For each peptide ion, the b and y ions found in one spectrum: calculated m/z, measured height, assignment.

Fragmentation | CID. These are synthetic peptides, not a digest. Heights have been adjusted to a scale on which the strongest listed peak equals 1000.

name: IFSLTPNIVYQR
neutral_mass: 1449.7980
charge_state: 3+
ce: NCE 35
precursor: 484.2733
mz: [152.092,175.119,233.624,261.160,283.158,303.178,339.700,348.192,396.722,445.248,466.241,495.772,552.314,562.324,565.309,595.830,659.376,669.364,678.393,773.419,792.436,886.503,889.489]
intensity: [1,18,64,49,94,44,20,5,15,15,1000,5,8,4,256,10,7,5,21,2,15,4,1]
label: ["y2++","y1","y3++","b2","y4++","y2","y5++","b3","y6++","y7++","y3","y8++","y9++","b5","y4","y10++","b6","y11++","y5","b7","y6","b8","y7"]

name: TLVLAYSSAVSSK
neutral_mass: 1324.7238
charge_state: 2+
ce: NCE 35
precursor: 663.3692
mz: [215.139,234.145,314.207,321.177,333.177,414.709,420.245,427.292,450.227,491.282,498.329,506.769,556.303,578.314,661.392,748.424,828.410,835.456,899.447,906.493,1005.562,1012.531,1092.594,1111.599,1179.626,1224.683]
intensity: [146,62,257,419,2,7,173,147,1,181,335,10,183,336,1,168,1000,69,703,103,470,595,121,352,19,1]
label: ["b2","y2","b3","y3","y7++","y8++","y4","b4","y9++","y5","b5","y10++","y11++","y6","b6","b7","y8","b8","y9","b9","b10","y10","b11","y11","b12","y12"]

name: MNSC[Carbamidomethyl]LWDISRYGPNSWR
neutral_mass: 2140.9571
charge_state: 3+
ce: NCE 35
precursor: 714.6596
mz: [246.091,330.167,333.123,358.677,361.198,440.209,448.230,493.153,518.260,561.776,562.273,606.237,618.318,632.284,659.326,675.831,716.347,742.326,768.871,792.317,825.413,847.874,879.411,891.390,905.428,907.344,948.944,984.430,1005.966,1020.428,1035.512,1107.460,1122.544,1235.628,1263.561,1483.646,1580.698]
intensity: [39,16,20,12,16,15,15,25,39,102,67,49,145,34,91,243,1,32,296,38,229,19,65,26,323,50,1000,13,313,32,6,11,5,1,10,3,1]
label: ["b2","y5++","b3","y6++","y2","y7++","y3","b4","y8++","y9++","y4","b5","y10++","b10++","y5","y11++","y6","b12++","y12++","b6","y13++","b14++","y7","b15++","y14++","b7","y15++","b16++","y16++","b8","y8","b9","y9","y10","b10","b12","b13"]

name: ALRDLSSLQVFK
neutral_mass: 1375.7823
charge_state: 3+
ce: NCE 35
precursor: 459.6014
mz: [147.113,171.118,185.128,197.128,261.158,285.174,294.181,317.700,328.690,341.230,361.216,372.206,393.250,404.732,428.748,456.257,461.274,492.777,521.308,542.311,569.341,596.838,615.846,634.392,653.380,656.373,721.424,743.405,808.456,856.489,921.540,984.547,1083.616]
intensity: [80,1,165,1,65,170,268,200,361,63,354,128,406,250,308,1,1,257,1000,444,252,203,270,371,35,303,568,216,103,42,2,18,10]
label: ["y1","b3++","b2","y3++","y4++","b5++","y2","y5++","b6++","b3","y6++","b7++","y3","y7++","b8++","b4","y8++","b9++","y4","b10++","b5","y10++","b11++","y5","y11++","b6","y6","b7","y7","b8","y8","b9","b10"]

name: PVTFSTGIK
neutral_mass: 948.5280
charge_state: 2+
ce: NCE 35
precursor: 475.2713
mz: [147.113,197.128,209.637,253.153,260.197,298.176,317.218,377.211,418.266,426.745,445.245,505.298,532.277,633.324,652.366,690.346,753.414,803.430,852.483]
intensity: [8,192,1,2,3,54,8,2,21,3,11,48,4,1,126,4,1000,13,81]
label: ["y1","b2","y4++","y5++","y2","b3","y3","y7++","y4","y8++","b4","y5","b5","b6","y6","b7","y7","b8","y8"]

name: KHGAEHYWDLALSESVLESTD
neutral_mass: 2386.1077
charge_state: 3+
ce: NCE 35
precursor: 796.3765
mz: [235.092,262.135,266.161,322.124,323.183,394.220,412.196,451.167,505.236,523.262,562.749,564.251,619.291,654.810,660.321,663.320,711.352,750.352,754.868,823.385,862.905,879.394,912.439,932.934,966.426,968.981,997.455,1032.974,1079.510,1124.491,1130.014,1150.547,1237.575,1263.631,1308.612,1378.658,1421.696,1727.801]
intensity: [39,19,14,83,34,9,56,84,85,24,73,126,266,449,78,66,961,185,183,34,130,81,653,81,216,1000,36,62,146,51,79,69,16,28,22,16,6,1]
label: ["y2","b5++","b2","y3","b3","b4","b7++","y4","b8++","b5","b9++","y5","b10++","b11++","b6","y6","b12++","y7","b13++","b7","b15++","y8","b16++","y16++","y9","b17++","y17++","y18++","y10","b9","y20++","y11","b10","y12","b11","y13","b12","y15"]

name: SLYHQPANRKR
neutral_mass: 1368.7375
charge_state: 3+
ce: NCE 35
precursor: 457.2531
mz: [175.119,201.123,303.214,315.156,322.701,364.187,371.228,399.201,435.257,501.246,503.786,534.273,585.318,598.320,629.304,641.860,644.395,741.448]
intensity: [97,98,57,71,46,25,170,60,550,82,491,42,1000,152,61,21,15,23]
label: ["y1","b2","y2","b5++","y5++","b3","y6++","b7++","y7++","b4","y8++","b9++","y9++","b10++","b5","y10++","y5","y6"]

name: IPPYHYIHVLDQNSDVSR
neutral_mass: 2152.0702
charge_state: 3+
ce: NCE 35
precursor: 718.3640
mz: [211.144,262.151,282.143,308.197,339.164,361.219,386.195,403.194,471.260,476.246,511.266,517.249,560.801,563.278,566.783,608.319,617.343,635.313,674.856,677.321,691.855,738.885,771.382,773.386,795.907,805.380,839.423,841.916,884.466,896.936,920.407,923.448,946.471,971.974,989.987,1020.500,1021.525,1033.491,1120.594,1132.559,1233.678,1269.618,1348.705,1382.702,1545.766]
intensity: [5,6,1,3,1,21,2,2,4,10,44,8,92,23,18,15,55,31,164,38,36,25,23,18,16,71,6,47,21,28,88,24,10,1000,7,33,21,70,8,29,1,12,1,3,2]
label: ["b2","y2","y5++","b3","y6++","y3","b6++","y7++","b4","y4","b8++","y9++","b9++","y5","y10++","b5","b10++","y11++","b11++","y6","y12++","b12++","b6","y13++","b13++","y7","b14++","y14++","b7","b15++","y8","y15++","b16++","y16++","b17++","y17++","b8","y9","b9","y10","b10","y11","b11","y12","y13"]

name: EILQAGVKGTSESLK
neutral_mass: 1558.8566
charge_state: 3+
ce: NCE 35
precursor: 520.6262
mz: [147.113,243.134,260.197,282.155,332.679,347.229,356.218,361.190,420.253,425.237,448.764,474.772,476.271,484.277,499.287,503.282,538.801,555.314,563.304,602.830,607.325,612.335,659.372,664.351,707.383,711.404,721.373,839.499,849.468,896.520,997.568,1213.642]
intensity: [3,45,22,3,37,32,37,53,47,245,31,81,82,23,184,655,1000,1,92,627,33,5,597,78,49,14,207,11,4,3,4,2]
label: ["y1","b2","y2","y5++","y6++","y3","b3","y7++","b8++","y8++","b9++","y9++","y4","b4","b10++","y10++","y11++","b5","y5","y12++","b12++","b6","y13++","y6","b14++","b7","y7","b8","y8","b9","b10","b12"]

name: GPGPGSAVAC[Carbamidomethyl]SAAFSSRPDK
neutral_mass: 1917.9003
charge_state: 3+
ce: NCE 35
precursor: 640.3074
mz: [180.100,212.103,258.150,262.140,309.156,345.182,359.193,366.177,418.717,453.209,454.235,489.754,515.294,524.246,533.270,602.326,613.285,623.315,648.804,689.358,694.352,698.338,733.856,777.372,780.865,805.883,829.391,836.426,854.410,882.920,886.905,907.463,931.447,941.415,978.500,1012.452,1065.532,1083.489,1225.563,1230.557,1296.600,1395.669,1404.621]
intensity: [1,34,7,9,11,19,37,24,55,26,45,28,27,30,55,106,81,168,33,108,33,212,122,219,56,253,31,102,500,1000,60,65,5,12,13,10,21,26,2,2,2,1,1]
label: ["y3++","b3","y4++","y2","b4","y6++","y3","b5","y7++","b6","y8++","y9++","y4","b7","y10++","y5","y11++","b8","y12++","y6","b9","y13++","y14++","y15++","b17++","y16++","b18++","y7","y17++","y18++","b19++","y8","y19++","b11","y9","b12","y10","b13","y11","b14","y12","y13","b16"]

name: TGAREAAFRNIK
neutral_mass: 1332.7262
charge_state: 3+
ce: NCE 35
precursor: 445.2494
mz: [147.113,159.076,193.611,230.114,258.132,260.197,265.674,293.651,329.169,339.208,374.240,374.727,386.215,402.704,410.245,474.767,480.754,515.257,530.341,537.776,552.817,586.294,588.336,594.318,616.847,657.331,677.409,748.446,804.400,819.484,948.526,1074.544]
intensity: [107,26,4,3,5,24,4,29,19,71,38,75,44,14,644,15,110,324,175,1000,104,187,229,846,252,94,122,39,15,6,7,4]
label: ["y1","b2","b4++","b3","b5++","y2","y4++","b6++","b7++","y5++","y3","y6++","b4","b8++","y7++","y8++","b9++","b5","y4","b10++","y9++","b6","y10++","b11++","y11++","b7","y5","y6","b8","y7","y8","b10"]